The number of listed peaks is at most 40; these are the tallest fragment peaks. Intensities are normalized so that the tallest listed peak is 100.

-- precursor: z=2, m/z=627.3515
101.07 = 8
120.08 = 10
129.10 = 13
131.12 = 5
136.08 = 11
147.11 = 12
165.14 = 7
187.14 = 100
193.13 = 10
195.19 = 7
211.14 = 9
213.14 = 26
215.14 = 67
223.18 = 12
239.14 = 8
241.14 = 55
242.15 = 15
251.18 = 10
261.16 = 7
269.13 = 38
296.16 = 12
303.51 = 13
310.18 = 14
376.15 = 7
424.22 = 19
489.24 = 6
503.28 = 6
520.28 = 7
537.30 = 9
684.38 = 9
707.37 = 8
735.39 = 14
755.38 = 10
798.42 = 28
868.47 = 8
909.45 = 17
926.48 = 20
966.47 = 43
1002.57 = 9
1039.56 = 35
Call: TLLQNFLNYK (confidence 0.99)
Mods: none; Intensity explained: 54%; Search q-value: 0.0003; From protein: Aminodeoxychorismate/anthranilate synthase component II (pabA, A0ABT6TRJ0); Observed mass: 1252.688 Da; Order taken from the database: T1-L2
Peaks accounted for: 187.14 a_2; 215.14 b_2; 1039.56 y_8; 798.42 y_6; 926.48 y_7; 424.22 y_3; 909.45 y_7-NH3; 242.15 int LQ; 310.18 y_2; 129.10 y_1-H2O; 147.11 y_1; 136.08 Imm-Y; 120.08 Imm-F; 537.30 y_4; 684.38 y_5; 101.07 Imm-Q; 520.28 y_8 2+

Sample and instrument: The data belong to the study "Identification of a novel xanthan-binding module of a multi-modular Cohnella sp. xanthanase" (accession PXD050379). Organism: Cohnella sp. Recorded for this sample: strain: 56 VKM B-36720; genome: JAZDQE000000000; material: culture supernatant (secretome); extract: in-gel tryptic digest. Protease used: trypsin. The instrument was Q Exactive HF, and the fragmentation method was HCD.